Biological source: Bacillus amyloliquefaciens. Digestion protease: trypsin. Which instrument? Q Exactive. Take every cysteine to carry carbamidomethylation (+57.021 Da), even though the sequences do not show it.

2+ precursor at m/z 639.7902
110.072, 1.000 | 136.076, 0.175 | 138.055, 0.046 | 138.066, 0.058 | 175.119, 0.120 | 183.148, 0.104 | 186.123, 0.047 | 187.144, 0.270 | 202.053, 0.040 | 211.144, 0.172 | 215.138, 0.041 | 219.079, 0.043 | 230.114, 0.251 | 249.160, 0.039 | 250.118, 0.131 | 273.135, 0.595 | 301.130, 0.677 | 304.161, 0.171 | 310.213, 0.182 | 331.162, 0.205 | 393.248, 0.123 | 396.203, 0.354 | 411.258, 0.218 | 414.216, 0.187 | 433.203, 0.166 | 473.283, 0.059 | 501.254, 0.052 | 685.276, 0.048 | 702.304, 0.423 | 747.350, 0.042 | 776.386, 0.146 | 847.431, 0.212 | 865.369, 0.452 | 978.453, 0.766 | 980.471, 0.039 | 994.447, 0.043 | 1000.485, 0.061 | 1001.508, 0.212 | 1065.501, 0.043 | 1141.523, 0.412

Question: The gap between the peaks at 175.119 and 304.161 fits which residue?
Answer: With a residue mass of 129.043, glutamate (E) matches the gap of 129.042.

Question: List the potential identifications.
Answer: HYIYPGDEER
Probability correct: 99%
Could also be: none

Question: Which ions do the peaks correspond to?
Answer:
- immonium H, 110.072
- y8+, 978.453
- b2+, 301.130
- a2+, 273.135
- y7+, 865.369
- y6+, 702.304
- y9+, 1141.523
- b3-H2O+, 396.203
- b3+, 414.216
- immonium Y, 136.076
- y2+, 304.161
- y3+, 433.203
- y1+, 175.119
- y6-NH3+, 685.276
Probable co-eluting peptide: TIAM[Oxidation]ASTDGIQR (2+, m/z 640.32): b2+ 215.138, y4+ 473.283, y7+ 776.386, y8+ 847.431, y10+ 1065.501